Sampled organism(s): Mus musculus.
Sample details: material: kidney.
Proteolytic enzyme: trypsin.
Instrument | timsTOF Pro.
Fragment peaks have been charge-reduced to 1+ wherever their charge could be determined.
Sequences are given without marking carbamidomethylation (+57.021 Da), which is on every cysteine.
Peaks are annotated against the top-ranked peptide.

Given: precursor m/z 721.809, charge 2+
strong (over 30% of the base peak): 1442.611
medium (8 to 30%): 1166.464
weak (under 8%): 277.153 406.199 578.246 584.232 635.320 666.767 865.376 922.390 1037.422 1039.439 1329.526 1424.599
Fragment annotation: b2 (277.15); b3 (406.20); b5 (578.25); y4 (635.32); y6 (865.38); y7 (922.39); y8 (1037.42); y9 (1166.46); y10 (1329.53); precursor (1442.61)
Top candidate: IYEDGDDDMK[+86.0368]R [good, 90%]
Modifications: hydroxyisobutyrylation on K10
Molecular formula: C59H91N15O25S
Calculated monoisotopic mass: 1441.6031 Da
Explained intensity: 93%
Backbone bonds with an ion: 6 of 10
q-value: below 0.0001
Source protein: Calcyclin-binding protein (Cacybp, Q9CXW3)
Location: 199-209
Taxon: Mus musculus
Neutral mass: 1441.603 Da
Order not shown by the fragments: D8-R11